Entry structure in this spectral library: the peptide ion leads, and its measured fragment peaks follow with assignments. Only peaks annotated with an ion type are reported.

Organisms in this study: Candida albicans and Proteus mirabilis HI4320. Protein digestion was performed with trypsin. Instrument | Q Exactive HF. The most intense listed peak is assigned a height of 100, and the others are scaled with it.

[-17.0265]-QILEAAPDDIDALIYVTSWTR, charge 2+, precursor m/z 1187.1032
136.076	4	immonium Y
159.092	4	immonium W
169.096	2	internal AP
173.092	4	internal EA-CO
175.119	26	y1
183.077	2	internal EA-H2O
185.092	4	internal PD-CO
185.129	2	internal AL
197.129	6	a2
201.086	8	internal EA
201.123	5	internal VT
213.087	9	internal PD
215.139	3	internal LE-CO
225.124	4	b2
229.118	2	internal DI
243.134	90	internal LE
259.140	5	y2-NH3
263.139	3	internal YV
272.124	3	internal EAA
276.166	12	y2
284.123	2	internal APD
300.156	7	internal IDA
310.211	14	a3
314.171	54	internal LEA
328.114	49	internal PDD
338.207	96	b3
344.146	2	internal DDI
385.207	3	internal LEAA
399.152	8	internal APDD
415.182	3	internal DIDA
439.257	9	a4
441.199	20	internal PDDI
445.217	5	y3-NH3
462.246	11	y3
467.250	100	b4
520.276	7	b5-H2O
532.252	3	y4-NH3
538.288	46	b5
549.278	18	y4
556.223	37	internal PDDID
627.261	26	internal PDDIDA
633.301	3	y5-NH3
650.326	41	y5
749.397	26	y6
912.457	67	y7
1025.542	29	y8
1138.625	15	y9
1209.665	31	y10
1324.687	21	y11
1437.783	10	y12
1552.815	9	y13
1746.867	3	y15-H2O
1747.856	4	y15-NH3
1764.893	56	y15
Match probability: 99%

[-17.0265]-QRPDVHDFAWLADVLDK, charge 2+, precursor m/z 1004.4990
120.081	19	immonium F
129.102	53	y1-H2O
130.086	39	y1-NH3
147.113	72	y1
159.092	79	immonium W
213.157	20	internal VL
215.102	18	internal DV
240.146	16	a2
244.131	21	y2-H2O
262.140	100	y2
268.140	41	b2
286.137	25	internal ADV
375.223	63	y3
474.292	38	y4
480.221	78	b4
525.251	21	b9++
579.286	29	b5
589.320	20	y5
716.335	18	b6
831.370	64	b7
1049.478	48	b9
1235.561	25	b10
1348.634	19	b11
1534.690	48	b13
1535.702	52	b13 isotope
Match probability: 99%

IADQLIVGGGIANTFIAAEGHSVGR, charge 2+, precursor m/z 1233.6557
157.133	6	a2
175.119	6	y1
185.128	19	b2
185.165	3	internal IV-CO
187.071	6	internal AD
199.180	7	internal LI-CO
213.159	4	internal IV
214.155	7	internal QL-CO
227.175	15	internal LI
232.140	14	y2
242.150	14	internal QL
244.093	33	internal DQ
285.156	4	internal GGGI
300.155	21	b3
315.130	46	internal ADQ
326.245	4	internal LIV
331.208	7	y3
355.234	15	internal QLI
357.177	33	internal DQL
400.220	18	a4
411.188	8	b4-NH3
418.241	19	y4
428.214	100	b4
470.261	15	internal DQLI
513.303	29	a5
523.286	13	b5-H2O
524.273	19	b5-NH3
541.298	82	b5
555.299	9	y5
612.320	47	y6
626.390	5	a6
636.373	6	b6-H2O
637.361	4	b6-NH3
654.382	17	b6
741.364	14	y7
753.454	5	b7
812.400	19	y8
866.416	4	y9-NH3
883.438	33	y9
996.522	14	y10
1143.589	11	y11
1244.636	9	y12
1341.652	2	y13-NH3
1358.679	15	y13
1412.702	3	y14-NH3
1429.717	26	y14
1542.804	6	y15
1599.825	12	y16
1639.818	3	y17-NH3
1656.845	19	y17
1695.860	3	y18-H2O
1713.868	71	y18
1812.948	44	y19
2039.107	3	y21
Match probability: 99%

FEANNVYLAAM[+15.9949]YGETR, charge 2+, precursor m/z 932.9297
120.081	65	immonium F
136.076	11	immonium Y
158.093	5	y1-NH3
175.119	22	y1
183.077	5	internal EA-H2O
186.124	6	internal NV-CO
201.087	3	internal EA
214.118	6	internal NV
229.094	11	internal NN
249.124	43	a2
259.141	9	y2-NH3
263.141	3	internal VY
276.166	32	y2
277.119	51	b2
297.121	4	internal EAN-H2O
300.127	11	internal ANN
315.131	6	internal EAN
328.161	8	internal NNV
348.155	17	b3
387.197	5	y3-H2O
399.199	5	internal ANNV
445.203	5	y4-NH3
559.214	15	b5-NH3
576.245	4	b5
608.264	5	y5-NH3
625.294	19	y5
658.281	8	b6-NH3
675.306	5	b6
708.335	17	y6-CH4SO
772.327	8	y6
779.369	35	y7-CH4SO
843.364	15	y7
850.406	64	y8-CH4SO
914.404	28	y8
963.492	49	y9-CH4SO
1027.493	21	y9
1126.553	100	y10-CH4SO
1190.551	29	y10
1225.614	16	y11-CH4SO
1289.619	5	y11
1339.666	12	y12-CH4SO
Match probability: 99%